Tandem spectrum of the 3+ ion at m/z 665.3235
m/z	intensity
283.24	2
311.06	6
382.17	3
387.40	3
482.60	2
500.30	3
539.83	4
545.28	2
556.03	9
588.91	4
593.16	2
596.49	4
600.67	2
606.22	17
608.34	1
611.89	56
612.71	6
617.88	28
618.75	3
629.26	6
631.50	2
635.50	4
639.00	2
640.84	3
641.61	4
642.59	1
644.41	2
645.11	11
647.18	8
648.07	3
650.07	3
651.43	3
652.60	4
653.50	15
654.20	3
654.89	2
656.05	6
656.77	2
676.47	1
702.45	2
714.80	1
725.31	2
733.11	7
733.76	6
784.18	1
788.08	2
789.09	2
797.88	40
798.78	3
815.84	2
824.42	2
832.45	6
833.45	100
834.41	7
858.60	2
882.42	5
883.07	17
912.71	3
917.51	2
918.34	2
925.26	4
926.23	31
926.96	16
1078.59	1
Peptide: AASVAENC(+57.02)INYQQGTPHK(+6.02) (very high, 99%)
Formula: C77[13C]6H130N26O29S
Intensity explained: 47%
Cleavages seen: 7 of 17
Taxon: Mus musculus
Observed mass: 1992.949 Da
Stretches of unproven order: E6-C8, N10-T15, P16-K18
Labelled peaks: 382.17: b5-H2O+, 387.40: y3+, 539.83: y9++, 556.03: y14+++, 596.49: y10++, 617.88: y16+++, 797.88: y13++, 833.45: y14++, 883.07: y15++, 926.23: y16++

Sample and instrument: Organism: Mus musculus. Sample details: strain: TtT/GF; material: cultured cells; silac mix: vehicle (light) and SB431542 TGFβ receptor I inhibitor (heavy); fraction: fraction 16. The digestion used trypsin. MS used: LTQ Orbitrap. Fragment tolerance: 0.5 m/z.